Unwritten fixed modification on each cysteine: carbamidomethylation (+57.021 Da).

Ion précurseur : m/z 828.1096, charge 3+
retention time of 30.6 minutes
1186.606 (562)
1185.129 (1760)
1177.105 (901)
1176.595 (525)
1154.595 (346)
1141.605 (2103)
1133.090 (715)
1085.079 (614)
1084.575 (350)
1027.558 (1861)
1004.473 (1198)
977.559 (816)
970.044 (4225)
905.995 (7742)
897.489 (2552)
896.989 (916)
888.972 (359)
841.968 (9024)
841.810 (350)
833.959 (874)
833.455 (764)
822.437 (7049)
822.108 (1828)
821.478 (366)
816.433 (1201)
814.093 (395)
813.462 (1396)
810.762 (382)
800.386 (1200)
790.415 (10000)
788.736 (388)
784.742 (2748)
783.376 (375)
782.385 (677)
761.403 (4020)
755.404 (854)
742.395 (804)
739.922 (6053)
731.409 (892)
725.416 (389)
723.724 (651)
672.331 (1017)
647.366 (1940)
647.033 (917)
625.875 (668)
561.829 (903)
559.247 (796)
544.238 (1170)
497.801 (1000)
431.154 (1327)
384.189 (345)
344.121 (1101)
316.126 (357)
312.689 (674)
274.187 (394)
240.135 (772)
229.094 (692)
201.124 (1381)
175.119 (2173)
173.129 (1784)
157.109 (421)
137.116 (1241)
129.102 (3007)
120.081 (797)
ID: ISGGNDKQGFPMKQGVLTHGRVR
Probability correct: 0.99
Elemental formula: C106H176N36O31S; Monoisotopic mass: 2481.3023 Da; Explained intensity: 83%; Bond coverage: 17 of 22; Protein match: Small ribosomal subunit protein eS6 (RPS6, P62753); Taxon: Homo sapiens; Observed mass: 2481.307 Da; Order not shown by the fragments: P11-M12, G15-L17, H19-R21
Peak annotations:
120.081	immonium F
157.109	y1-H2O
173.129	a2
175.119	y1
201.124	b2
229.094	int GGN
240.135	b3-H2O
274.187	y2
312.689	y5²⁺
316.126	int SGGN
344.121	int GGND
497.801	y9²⁺
544.238	b6
561.829	y10²⁺
625.875	y11²⁺
672.331	b7
725.416	y6
731.409	y13-NH3²⁺
739.922	y13²⁺
742.395	y20³⁺
761.403	y21³⁺
782.385	b8-H2O
790.415	y22³⁺
800.386	b8
813.462	y14²⁺
821.478	y7-NH3
822.108	precursor-H2O³⁺
822.437	precursor-NH3³⁺
833.455	y15-NH3²⁺
833.959	y15-NH3²⁺ iso1
841.968	y15²⁺
896.989	y16-H2O²⁺
897.489	y16-NH3²⁺
905.995	y16²⁺
970.044	y17²⁺
977.559	y9-NH3
1004.473	b10
1027.558	y18²⁺
1084.575	y19²⁺
1085.079	y19²⁺ iso1
1133.090	y21-NH3²⁺
1141.605	y21²⁺
1154.595	b22²⁺
1176.595	y22-NH3²⁺
1177.105	y22-NH3²⁺ iso1
1185.129	y22²⁺

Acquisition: Sample source (organism): Homo sapiens. The digestion used trypsin. Fragmentation: HCD.